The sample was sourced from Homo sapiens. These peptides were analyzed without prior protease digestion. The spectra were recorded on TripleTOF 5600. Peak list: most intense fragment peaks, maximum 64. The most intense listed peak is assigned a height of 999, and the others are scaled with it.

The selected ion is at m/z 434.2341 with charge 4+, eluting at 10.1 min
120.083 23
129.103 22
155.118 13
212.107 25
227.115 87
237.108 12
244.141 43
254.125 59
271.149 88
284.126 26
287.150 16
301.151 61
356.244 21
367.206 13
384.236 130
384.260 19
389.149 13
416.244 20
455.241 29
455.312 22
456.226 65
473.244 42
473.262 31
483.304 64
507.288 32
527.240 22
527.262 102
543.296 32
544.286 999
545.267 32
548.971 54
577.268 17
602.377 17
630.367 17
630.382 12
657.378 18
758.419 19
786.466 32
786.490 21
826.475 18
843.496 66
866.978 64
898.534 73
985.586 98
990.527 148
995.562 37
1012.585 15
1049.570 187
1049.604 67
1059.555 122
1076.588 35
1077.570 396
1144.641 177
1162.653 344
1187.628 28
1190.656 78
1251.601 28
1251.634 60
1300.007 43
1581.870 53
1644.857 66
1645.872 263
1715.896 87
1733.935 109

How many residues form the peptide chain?
A total of 15 residues.

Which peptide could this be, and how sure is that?
  NRLVFRGM[Oxidation]SISRPNA (confidence 99%)

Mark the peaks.
Imm-F at 120.083, internal-PN at 212.107, internal-SR at 244.141, b2-17 at 254.125, b2 at 271.149, y3-17 at 284.126, y3 at 301.151, a3 at 356.244, b3-17 at 367.206, b3 at 384.236, internal-SRPN at 455.241, a4 at 455.312, b4 at 483.304, y5-17 at 527.262, y5 at 544.286, b14(3+) at 548.971, a5 at 602.377, b5 at 630.367, y6 at 657.378, b6 at 786.466, b7-17 at 826.475, b7 at 843.496, b8 at 990.527, a9 at 1049.570, b9-18 at 1059.555, b9 at 1077.570, a10 at 1162.653, y11-64 at 1187.628, b10 at 1190.656, y11 at 1251.634, b14 at 1644.857, parent at 1733.935